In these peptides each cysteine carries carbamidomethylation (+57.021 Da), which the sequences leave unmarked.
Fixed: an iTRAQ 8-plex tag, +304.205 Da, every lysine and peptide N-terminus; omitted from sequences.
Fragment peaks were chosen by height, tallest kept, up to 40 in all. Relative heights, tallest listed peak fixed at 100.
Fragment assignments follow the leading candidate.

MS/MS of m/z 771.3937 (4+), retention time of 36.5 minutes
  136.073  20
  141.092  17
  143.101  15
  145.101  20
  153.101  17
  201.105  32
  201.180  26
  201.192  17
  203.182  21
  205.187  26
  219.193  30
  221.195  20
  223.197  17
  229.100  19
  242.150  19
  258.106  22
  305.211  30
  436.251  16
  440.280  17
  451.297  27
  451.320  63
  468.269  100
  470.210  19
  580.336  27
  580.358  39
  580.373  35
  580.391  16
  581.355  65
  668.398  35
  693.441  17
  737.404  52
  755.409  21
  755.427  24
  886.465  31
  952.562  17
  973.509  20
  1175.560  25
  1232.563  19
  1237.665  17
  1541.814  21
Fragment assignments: 468.27 (b1); 581.36 (b2); 451.32 (y1); 737.40 (b4-H2O); 580.36 (y2); 668.40 (b3); 201.11 (internal PM-CO); 886.47 (b5); 305.21 (intact tag); 1175.56 (b8); 755.43 (b4); 258.11 (internal QE); 973.51 (b6); 136.07 (immonium Y); 229.10 (internal PM); 242.15 (internal GAI); 1232.56 (b9); 952.56 (y6); 693.44 (y3); 440.28 (a1)
Peptide candidates:
1) YLSSMSSDGTQEGAIAPMTGTIEK (99%)
Modifications: only the fixed ones | Molecular formula: C117[13C]14H216N32[15N]2O46S2 | Error: -0.1 ppm | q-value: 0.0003 | Protein match: Methylcrotonoyl-CoA carboxylase 1 (MCCC1, A0ABI7YYC7) | Residues: 636-659 | Species: Felis catus | Observed mass: 3081.546 Da | Order taken from the database: S7-D8, T10-M18, T19-T21

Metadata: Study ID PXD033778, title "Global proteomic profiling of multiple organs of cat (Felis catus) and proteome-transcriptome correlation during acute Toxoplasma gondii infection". Sample from Felis catus. Sample conditions: time: 7 days post-infection. Peptides were produced with trypsin as the protease. Which instrument? TripleTOF 5600.